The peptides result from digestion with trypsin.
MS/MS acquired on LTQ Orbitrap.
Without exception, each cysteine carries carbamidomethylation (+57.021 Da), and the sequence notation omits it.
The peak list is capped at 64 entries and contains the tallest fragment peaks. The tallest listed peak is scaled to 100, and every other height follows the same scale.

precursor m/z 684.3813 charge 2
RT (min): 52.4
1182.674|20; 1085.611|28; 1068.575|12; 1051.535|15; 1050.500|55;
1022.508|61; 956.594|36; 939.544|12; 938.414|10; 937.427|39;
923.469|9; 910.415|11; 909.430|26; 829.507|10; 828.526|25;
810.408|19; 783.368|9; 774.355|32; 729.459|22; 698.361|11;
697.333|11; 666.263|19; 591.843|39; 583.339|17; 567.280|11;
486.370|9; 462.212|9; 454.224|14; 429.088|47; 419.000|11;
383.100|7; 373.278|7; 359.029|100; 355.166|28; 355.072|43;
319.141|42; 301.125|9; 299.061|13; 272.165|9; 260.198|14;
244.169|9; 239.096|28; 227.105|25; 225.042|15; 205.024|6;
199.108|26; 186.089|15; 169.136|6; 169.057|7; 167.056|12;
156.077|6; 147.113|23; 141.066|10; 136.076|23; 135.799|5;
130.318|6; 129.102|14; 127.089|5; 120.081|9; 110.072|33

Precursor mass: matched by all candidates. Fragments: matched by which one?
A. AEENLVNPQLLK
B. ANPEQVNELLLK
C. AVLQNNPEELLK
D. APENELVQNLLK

Chosen: B (ANPEQVNELLLK).

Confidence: very strong
Ion assignments:
- y1-H2O, 129.102
- y1, 147.113
- b2-NH3, 169.057
- b2, 186.089
- y2, 260.198
- internal-PEQ, 355.166
- y3, 373.278
- y4, 486.370
- y10-NH3++, 583.339
- y10++, 591.843
- y6, 729.459
- y7, 828.526
- y8-NH3, 939.544
- y8, 956.594
- y9-NH3, 1068.575
- y9, 1085.611
- y10, 1182.674